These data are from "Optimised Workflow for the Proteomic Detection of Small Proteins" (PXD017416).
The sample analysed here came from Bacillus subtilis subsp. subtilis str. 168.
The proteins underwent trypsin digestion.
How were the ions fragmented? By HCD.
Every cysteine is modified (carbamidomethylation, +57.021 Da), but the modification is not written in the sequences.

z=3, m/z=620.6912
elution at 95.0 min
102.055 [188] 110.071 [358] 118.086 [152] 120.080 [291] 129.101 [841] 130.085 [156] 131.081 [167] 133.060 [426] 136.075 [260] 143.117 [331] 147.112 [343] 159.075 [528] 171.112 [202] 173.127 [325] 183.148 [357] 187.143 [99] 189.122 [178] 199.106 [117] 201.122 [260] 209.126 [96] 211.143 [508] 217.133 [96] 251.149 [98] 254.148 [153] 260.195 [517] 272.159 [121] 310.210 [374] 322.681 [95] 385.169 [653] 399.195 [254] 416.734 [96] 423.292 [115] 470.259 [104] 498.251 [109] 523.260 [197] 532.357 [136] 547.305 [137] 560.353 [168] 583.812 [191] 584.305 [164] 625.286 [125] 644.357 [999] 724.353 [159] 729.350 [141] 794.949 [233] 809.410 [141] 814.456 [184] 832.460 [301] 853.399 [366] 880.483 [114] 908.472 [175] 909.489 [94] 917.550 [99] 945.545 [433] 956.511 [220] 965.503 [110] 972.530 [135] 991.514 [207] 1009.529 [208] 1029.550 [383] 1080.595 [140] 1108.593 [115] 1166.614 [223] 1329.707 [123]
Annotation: [(110.071, "immonium H"), (129.101, "y1-H2O+"), (130.085, "y1-NH3+"), (131.081, "a2+"), (147.112, "y1+"), (159.075, "b2+"), (254.148, "b3-H2O+"), (260.195, "y2+"), (272.159, "b3+"), (310.210, "internal PLV"), (322.681, "y6++"), (385.169, "internal PTAD"), (423.292, "internal LPLV"), (498.251, "internal PTADI"), (547.305, "y5+"), (560.353, "internal PLVLH"), (583.812, "y12++"), (644.357, "y6+"), (794.949, "y16++"), (814.456, "y8+"), (917.550, "a10+"), (945.545, "b10+"), (972.530, "y10+"), (1029.550, "y11+"), (1166.614, "y12+")]
Assignment: TGLPLVLHGGTGIPTADIK [99%]
Formula: C84H142N22O25; Theoretical neutral mass: 1859.0516 Da; Mass error: +0.1 ppm; Matched intensity: 50%; Observed mass: 1859.052 Da; Peptide ends: one end was not made by the enzyme